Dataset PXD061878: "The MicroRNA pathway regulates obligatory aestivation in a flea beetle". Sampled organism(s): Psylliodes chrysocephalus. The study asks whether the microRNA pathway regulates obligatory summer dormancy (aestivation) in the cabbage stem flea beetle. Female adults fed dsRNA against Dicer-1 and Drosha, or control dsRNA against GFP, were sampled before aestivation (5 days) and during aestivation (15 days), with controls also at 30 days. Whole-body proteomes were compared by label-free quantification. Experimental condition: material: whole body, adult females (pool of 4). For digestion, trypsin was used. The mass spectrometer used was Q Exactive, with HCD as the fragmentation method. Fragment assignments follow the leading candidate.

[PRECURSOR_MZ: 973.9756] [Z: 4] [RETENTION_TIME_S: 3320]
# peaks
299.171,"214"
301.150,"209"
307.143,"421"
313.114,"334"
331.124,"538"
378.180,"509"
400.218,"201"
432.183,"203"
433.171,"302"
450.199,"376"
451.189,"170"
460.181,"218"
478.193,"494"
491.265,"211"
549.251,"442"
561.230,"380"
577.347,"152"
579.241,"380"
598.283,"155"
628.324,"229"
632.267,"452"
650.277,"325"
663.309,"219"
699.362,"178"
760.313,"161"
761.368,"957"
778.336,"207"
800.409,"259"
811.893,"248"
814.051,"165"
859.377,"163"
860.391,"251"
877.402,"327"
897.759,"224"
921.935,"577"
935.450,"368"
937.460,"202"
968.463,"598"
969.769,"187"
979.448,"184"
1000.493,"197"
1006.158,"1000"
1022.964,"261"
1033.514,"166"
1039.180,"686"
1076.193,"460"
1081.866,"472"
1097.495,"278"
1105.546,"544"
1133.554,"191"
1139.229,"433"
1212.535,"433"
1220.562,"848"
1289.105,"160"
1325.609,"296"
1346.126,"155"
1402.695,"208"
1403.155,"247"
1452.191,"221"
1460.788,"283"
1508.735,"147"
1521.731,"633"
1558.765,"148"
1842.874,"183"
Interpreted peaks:
* 1006.158 = y27+++
* 761.368 = y13++
* 1220.562 = y22++
* 1039.180 = y28+++
* 1521.731 = y13
* 968.463 = y26+++
* 921.935 = y16++
* 1105.546 = y30+++
* 331.124 = b4
* 378.180 = y3
* 478.193 = b5
* 1081.866 = y29+++
* 632.267 = b7-H2O
* 549.251 = y9++
* 1139.229 = y31+++
* 1212.535 = y10
* 307.143 = y2
* 561.230 = b6-H2O
* 579.241 = b6
* 450.199 = a5
* 935.450 = y25+++
* 313.114 = b4-H2O
* 877.402 = b9
* 650.277 = b7
* 1325.609 = y11
* 1097.495 = y9
* 1022.964 = y18++
* 800.409 = y7
* 811.893 = y14++
* 628.324 = y5
* 897.759 = y24+++
* 1452.191 = y26++
* 663.309 = y11++
* 460.181 = b5-H2O
* 299.171 = AQV internal
* 491.265 = y4
* 301.150 = TAQ internal
* 778.336 = b8
* 937.460 = y8
* 400.218 = TAQV internal
* 979.448 = y17++
* 1842.874 = y16
* 699.362 = y6
* 814.051 = y22+++
* 1289.105 = y23++
* 598.283 = PGQISN(deam) internal
* 1346.126 = y24++
* 1508.735 = y27++
Proposed peptide: GASDFTAQVIVLNHPGQISN(deam)GYTPVLDC(cam)HTAHIAC(cam)K
Posterior probability: 99%
Runners-up: -
Chemical formula: C169H262N48O54S2
Calculated monoisotopic mass: 3891.8672 Da
Precursor mass error: +1.6 ppm
Cleavages seen: 26 of 35
Organism: Psylliodes chrysocephalus